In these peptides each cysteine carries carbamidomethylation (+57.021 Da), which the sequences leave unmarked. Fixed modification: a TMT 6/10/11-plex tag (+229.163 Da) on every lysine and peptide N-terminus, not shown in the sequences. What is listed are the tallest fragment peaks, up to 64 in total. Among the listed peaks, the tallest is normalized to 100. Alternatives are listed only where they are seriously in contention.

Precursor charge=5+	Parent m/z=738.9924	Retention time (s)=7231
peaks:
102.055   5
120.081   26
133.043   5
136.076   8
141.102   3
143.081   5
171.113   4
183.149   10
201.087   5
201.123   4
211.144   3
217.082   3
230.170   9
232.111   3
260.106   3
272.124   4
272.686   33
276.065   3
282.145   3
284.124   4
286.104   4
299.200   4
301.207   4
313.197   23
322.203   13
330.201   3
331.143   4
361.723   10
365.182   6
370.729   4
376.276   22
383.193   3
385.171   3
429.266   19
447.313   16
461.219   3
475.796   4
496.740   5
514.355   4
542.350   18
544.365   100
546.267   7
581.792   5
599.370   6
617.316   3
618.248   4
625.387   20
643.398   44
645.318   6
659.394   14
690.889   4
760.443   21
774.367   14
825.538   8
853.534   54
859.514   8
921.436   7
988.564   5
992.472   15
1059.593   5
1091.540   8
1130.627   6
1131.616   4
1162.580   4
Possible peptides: {"AQLTPLPPSTYVEFAVAATDCVAAEVTDPAK": "probable, 90%"}
Modifications: only the fixed ones | Elemental formula: C160[13C]8H266N36[15N]2O52S | Monoisotopic mass: 3689.9268 Da | Share of listed intensity explained: 75% | Bond coverage: 13 of 30 | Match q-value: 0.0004 | From protein: Alpha-2-HS-glycoprotein (AHSG, A0A8C0P2U0) | Precursor neutral mass: 3689.926 Da | Residues whose order the peaks leave open: P5-L6, P7-V22, A24-E25
Marked peaks: 102.055 [immonium E] | 120.081 [immonium F] | 133.043 [immonium C(cam)] | 136.076 [immonium Y] | 143.081 [internal AA] | 171.113 [internal AV] | 183.149 [internal PL-CO] | 201.087 [internal AE] | 201.123 [internal VT] | 211.144 [internal PL] | 217.082 [internal TD] | 230.170 [cleaved tag] | 232.111 [internal CV-CO] | 260.106 [internal CV] | 272.124 [internal AAE] | 272.686 [y3^2] | 276.065 [internal DC] | 282.145 [internal PPS] | 284.124 [internal DPA] | 301.207 [b1] | 330.201 [y4^2] | 331.143 [internal CVA] | 376.276 [y1] | 383.193 [internal PPST] | 385.171 [internal TDPA] | 429.266 [b2] | 447.313 [y2] | 514.355 [a3] | 542.350 [b3] | 544.365 [y3] | 625.387 [b4-H2O] | 643.398 [b4] | 659.394 [y4] | 760.443 [y5] | 825.538 [a6] | 853.534 [b6] | 859.514 [y6] | 1059.593 [y8] | 1130.627 [y9]

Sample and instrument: The origin of the sample is Canis lupus. Cleaved with trypsin. The mass spectrometer used for acquisition was Q Exactive.